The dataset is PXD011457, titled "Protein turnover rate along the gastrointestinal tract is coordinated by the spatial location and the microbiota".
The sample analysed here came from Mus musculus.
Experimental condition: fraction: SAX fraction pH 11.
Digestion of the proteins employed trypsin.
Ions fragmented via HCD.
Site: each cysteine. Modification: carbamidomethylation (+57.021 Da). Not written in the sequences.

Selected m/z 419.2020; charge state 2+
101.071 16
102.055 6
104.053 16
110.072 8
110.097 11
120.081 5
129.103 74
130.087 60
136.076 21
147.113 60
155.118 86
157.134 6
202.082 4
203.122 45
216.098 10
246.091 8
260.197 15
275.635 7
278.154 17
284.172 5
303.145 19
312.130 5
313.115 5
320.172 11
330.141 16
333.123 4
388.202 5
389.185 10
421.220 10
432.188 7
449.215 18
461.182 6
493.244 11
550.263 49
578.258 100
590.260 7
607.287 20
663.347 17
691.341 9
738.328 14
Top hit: VMNSQMK 99%
Mods: none
Chemical formula: C33H60N10O11S2
Calculated monoisotopic mass: 836.3884 Da
Error: +1.2 ppm
Share of listed intensity explained: 48%
Residues the ladder does not order: none
Fragment matches: 101.07 (Q immonium), 104.05 (M immonium), 129.10 (y1-H2O), 130.09 (y1-NH3), 147.11 (y1), 203.12 (a2), 278.15 (y2), 312.13 (internal NSQ-H2O), 330.14 (internal NSQ), 333.12 (internal MNS), 388.20 (y3-H2O), 389.19 (y3-NH3), 432.19 (b4), 461.18 (internal MNSQ), 493.24 (y4), 590.26 (y5-NH3), 607.29 (y5), 738.33 (y6)